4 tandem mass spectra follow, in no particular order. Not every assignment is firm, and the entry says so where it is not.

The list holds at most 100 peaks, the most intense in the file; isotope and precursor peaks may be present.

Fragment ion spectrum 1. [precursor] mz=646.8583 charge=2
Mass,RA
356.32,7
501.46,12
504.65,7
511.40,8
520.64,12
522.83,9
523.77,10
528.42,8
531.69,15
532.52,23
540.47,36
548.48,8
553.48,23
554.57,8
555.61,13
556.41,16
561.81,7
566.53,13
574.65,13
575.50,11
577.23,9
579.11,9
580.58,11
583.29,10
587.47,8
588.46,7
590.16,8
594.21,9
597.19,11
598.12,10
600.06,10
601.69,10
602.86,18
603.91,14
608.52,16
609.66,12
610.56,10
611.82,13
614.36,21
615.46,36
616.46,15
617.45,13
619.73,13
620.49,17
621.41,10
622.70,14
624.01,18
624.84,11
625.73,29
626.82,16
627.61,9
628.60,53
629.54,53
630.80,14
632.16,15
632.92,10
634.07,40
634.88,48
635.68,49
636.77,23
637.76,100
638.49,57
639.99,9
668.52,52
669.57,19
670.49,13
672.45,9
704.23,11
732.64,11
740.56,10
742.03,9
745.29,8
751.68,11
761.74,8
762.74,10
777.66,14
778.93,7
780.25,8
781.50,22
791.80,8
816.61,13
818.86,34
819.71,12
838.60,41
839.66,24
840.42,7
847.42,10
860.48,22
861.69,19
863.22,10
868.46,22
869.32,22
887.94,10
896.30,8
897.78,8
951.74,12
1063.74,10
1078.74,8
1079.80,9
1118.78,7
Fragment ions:
553.48  y5
668.52  y6
781.50  y7
838.60  y8
951.74  y9
1079.80  y11
540.47  y11²⁺
740.56  b8
868.46  b10
1118.78  b12
637.76  parent-H2O²⁺
554.57  y5+i
669.57  y6+i
839.66  y8+i
Leading candidate: VNAGLGIN[Deamidated]GAIHR - 0.98
Modified residues: deamidation on N8; Error: +1.8 ppm; Backbone bonds with an ion: 8 of 12; Observed mass: 1291.702 Da

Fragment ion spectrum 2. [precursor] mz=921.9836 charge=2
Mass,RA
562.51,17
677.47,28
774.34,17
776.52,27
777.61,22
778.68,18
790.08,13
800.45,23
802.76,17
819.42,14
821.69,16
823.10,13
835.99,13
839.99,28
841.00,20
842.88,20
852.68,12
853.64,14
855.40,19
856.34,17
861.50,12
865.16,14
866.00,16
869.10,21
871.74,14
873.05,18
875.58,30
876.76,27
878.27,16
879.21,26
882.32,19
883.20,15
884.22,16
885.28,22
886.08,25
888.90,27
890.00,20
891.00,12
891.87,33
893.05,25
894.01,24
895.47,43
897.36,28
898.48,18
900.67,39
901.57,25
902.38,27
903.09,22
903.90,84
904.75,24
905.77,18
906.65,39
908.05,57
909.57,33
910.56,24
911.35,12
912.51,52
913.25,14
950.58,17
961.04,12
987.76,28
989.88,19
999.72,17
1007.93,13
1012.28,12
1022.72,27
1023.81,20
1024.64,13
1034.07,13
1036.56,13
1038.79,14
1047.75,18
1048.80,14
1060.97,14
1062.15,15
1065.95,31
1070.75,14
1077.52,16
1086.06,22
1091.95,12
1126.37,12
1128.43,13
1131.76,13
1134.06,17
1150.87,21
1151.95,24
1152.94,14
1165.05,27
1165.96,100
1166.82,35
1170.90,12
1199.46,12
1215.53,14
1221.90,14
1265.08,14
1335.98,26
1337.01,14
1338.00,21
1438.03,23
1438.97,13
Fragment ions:
562.51  y6
677.47  y7
776.52  y8
875.58  y9
1022.72  y10
1150.87  y11
1335.98  y13
819.42  b8
1047.75  b10-H2O
1023.81  y10+i
1048.80  b10-H2O+i
1337.01  y13+i
Leading candidate: SGFITGQQFVVDGGTTVK with an M+2 precursor - 0.35
Observed mass: 1841.953 Da (M+2 peak)

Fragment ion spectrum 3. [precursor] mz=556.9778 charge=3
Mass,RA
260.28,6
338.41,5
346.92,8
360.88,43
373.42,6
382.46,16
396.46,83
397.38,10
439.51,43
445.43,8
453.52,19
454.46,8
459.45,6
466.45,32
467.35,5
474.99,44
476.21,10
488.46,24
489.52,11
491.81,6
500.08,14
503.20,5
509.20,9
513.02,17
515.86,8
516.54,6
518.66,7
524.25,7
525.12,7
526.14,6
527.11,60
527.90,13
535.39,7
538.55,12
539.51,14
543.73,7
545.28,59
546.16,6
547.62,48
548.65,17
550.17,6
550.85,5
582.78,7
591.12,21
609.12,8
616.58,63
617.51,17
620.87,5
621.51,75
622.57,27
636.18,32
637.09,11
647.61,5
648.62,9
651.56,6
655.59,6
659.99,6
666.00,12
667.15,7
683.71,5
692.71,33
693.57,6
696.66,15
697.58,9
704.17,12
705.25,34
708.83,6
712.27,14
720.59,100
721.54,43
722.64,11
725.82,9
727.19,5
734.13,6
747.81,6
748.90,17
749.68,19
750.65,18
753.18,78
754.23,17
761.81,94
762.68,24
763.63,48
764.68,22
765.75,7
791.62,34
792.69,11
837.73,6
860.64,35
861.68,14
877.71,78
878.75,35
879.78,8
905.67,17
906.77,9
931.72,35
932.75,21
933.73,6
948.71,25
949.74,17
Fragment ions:
260.28  y2
373.42  y3
488.46  y4
616.58  y5
763.63  y6
382.46  y6²⁺
877.71  y7
439.51  y7²⁺
948.71  y8
474.99  y8²⁺
708.83  y13²⁺
621.51  b6
720.59  b7
360.88  b7²⁺
791.62  b8
396.46  b8²⁺
905.67  b9
453.52  b9²⁺
527.11  b10²⁺
591.12  b11²⁺
648.62  b12²⁺
705.25  b13²⁺
761.81  b14²⁺
338.41  a3
617.51  y5+i
622.57  b6+i
721.54  b7+i
764.68  y6+i
792.69  b8+i
878.75  y7+i
906.77  b9+i
949.74  y8+i
Leading candidate: DHILAAVANFQDLLK with an M+1 precursor - 0.98
Modified residues: none; Backbone bonds with an ion: 10 of 14; Observed mass: 1667.912 Da (M+1 peak)

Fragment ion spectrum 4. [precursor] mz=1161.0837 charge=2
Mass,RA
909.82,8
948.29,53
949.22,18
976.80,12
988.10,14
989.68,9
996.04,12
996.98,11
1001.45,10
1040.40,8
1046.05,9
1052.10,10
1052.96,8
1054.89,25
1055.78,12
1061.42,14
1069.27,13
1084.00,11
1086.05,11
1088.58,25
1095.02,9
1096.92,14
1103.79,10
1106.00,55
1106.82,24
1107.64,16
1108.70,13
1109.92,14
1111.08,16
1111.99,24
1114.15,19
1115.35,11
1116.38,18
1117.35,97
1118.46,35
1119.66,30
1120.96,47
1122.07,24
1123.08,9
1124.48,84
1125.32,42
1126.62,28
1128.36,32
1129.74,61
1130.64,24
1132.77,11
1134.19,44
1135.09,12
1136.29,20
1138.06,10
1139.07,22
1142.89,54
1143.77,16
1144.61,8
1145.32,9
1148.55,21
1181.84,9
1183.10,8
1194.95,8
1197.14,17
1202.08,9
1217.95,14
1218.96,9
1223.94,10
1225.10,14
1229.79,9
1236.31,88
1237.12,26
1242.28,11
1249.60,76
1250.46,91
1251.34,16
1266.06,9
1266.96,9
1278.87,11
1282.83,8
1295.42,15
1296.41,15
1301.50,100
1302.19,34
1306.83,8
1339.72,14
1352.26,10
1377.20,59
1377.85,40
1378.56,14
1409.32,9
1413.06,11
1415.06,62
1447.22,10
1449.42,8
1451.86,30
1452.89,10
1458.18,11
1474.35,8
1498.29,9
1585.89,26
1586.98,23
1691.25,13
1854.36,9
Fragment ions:
1088.58  y9
948.29  b8
1001.45  b9-H2O
949.22  b8+i
Leading candidate: M[Oxidation]AMAEREIALTEELRSVAER - 0.25; SITAVSASGTDIYSSSYDGVIVK with an M+1 precursor - 0.15
Observed mass: 2320.153 Da

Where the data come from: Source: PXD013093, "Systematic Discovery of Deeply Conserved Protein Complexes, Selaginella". The sample was taken from Selaginella moellendorffii. Cleavage enzyme: trypsin. Run on Orbitrap Fusion Lumos. Expect fragment mass errors of up to 0.5 m/z.